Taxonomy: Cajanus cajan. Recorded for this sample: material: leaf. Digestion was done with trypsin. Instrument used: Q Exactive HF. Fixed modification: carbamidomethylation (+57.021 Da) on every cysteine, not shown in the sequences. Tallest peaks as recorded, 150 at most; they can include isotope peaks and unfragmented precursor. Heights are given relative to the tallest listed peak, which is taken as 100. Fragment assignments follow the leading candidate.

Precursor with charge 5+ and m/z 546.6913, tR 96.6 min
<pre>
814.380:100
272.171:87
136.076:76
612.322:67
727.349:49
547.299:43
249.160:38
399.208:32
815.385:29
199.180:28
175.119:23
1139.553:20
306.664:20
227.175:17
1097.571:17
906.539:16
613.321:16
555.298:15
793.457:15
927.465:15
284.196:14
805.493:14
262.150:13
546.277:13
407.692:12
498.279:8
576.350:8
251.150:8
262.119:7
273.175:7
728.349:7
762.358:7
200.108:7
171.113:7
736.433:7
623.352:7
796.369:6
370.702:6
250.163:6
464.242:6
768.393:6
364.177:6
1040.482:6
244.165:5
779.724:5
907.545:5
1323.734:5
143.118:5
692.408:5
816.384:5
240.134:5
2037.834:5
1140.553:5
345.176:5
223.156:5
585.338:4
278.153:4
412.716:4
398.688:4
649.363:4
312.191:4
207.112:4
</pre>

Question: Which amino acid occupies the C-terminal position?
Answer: Arginine, i.e. R.

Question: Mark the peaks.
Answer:
y1: 175.119
y2: 262.150
y3: 399.208
y3²⁺: 200.108
y4: 498.279
y5: 555.298
y5²⁺: 278.153
y6: 612.322
y6²⁺: 306.664
y7: 727.349
y7²⁺: 364.177
y8: 814.380
y8²⁺: 407.692
y9: 927.465
y11: 1097.571
y13: 1323.734
b6: 768.393
y8-H2O: 796.369
y8-H2O²⁺: 398.688
a2: 249.160
internal IG-CO: 143.118
internal IG: 171.113
internal LI-CO: 199.180
internal LH-CO: 223.156
internal LI: 227.175
internal LH: 251.150
internal LIG: 284.196
internal KES: 345.176
Imm-Y: 136.076
a2 M+1: 250.163
y6 M+1: 613.321
y7 M+1: 728.349
y8 M+1: 815.385
y8 M+2: 816.384

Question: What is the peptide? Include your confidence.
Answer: YIKESFETGTLHLIGLLSDGGVHSR
Confidence: 99%

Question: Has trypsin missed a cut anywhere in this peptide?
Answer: 1, after K3.